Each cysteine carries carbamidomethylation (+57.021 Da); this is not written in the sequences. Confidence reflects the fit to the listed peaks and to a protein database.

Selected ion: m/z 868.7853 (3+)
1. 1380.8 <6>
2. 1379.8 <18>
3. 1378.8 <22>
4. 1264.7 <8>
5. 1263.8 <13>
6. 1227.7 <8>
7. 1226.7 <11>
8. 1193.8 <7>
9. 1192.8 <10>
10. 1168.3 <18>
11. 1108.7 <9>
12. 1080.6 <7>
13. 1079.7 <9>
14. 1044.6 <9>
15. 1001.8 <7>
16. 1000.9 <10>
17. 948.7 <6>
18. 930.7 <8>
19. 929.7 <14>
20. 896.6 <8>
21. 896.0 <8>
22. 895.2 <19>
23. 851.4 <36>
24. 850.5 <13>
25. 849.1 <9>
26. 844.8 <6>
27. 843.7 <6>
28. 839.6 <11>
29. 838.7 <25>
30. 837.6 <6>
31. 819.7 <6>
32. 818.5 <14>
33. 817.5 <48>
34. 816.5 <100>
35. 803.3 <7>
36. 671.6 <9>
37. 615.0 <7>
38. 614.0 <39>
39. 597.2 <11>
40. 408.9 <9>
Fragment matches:
  408.9 y8++
  614.0 y12++
  671.6 y13++
  803.3 b16++
  816.5 y8+
  817.5 y8+ isotope
  837.6 b9+
  838.7 b17++
  895.2 b18++
  929.7 y9+
  930.7 y9+ isotope
  1079.7 b11+
  1080.6 b11+ isotope
  1192.8 b12+
  1193.8 b12+ isotope
  1226.7 y12+
  1227.7 y12+ isotope
  1263.8 b13+
  1264.7 b13+ isotope
  1378.8 b14+
  1379.8 b14+ isotope
Candidate peptides:
  GAAAPLDLQELLADPEALPGAMELAK [high, 90%]
Elemental formula: C115H190N28O38S; Matched intensity: 67%; Bond coverage: 8 of 25; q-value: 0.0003; Source protein: CoA carboxyltransferase N-terminal domain-containing protein (CHLRE_12g484000v5, A0A2K3D1L8); Position in protein: 402-427; Organism: Chlamydomonas reinhardtii; Measured neutral mass: 2603.334 Da; Order taken from the database: G1-Q9, E10-L11, P15-E16, P19-K26

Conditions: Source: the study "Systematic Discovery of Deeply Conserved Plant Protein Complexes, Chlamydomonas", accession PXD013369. Source organism: Chlamydomonas reinhardtii. Sample details: run type: fraction series; strain: UTEX 2337 (cell wall-less); material: whole cells; extract: nuclear extract (CelLytic PN kit); method: size exclusion fractionation (BioSep-SEC-s4000), Orbitrap Fusion; fraction: 34. enzyme=trypsin. The fragment scans are low resolution (about ±0.5 m/z).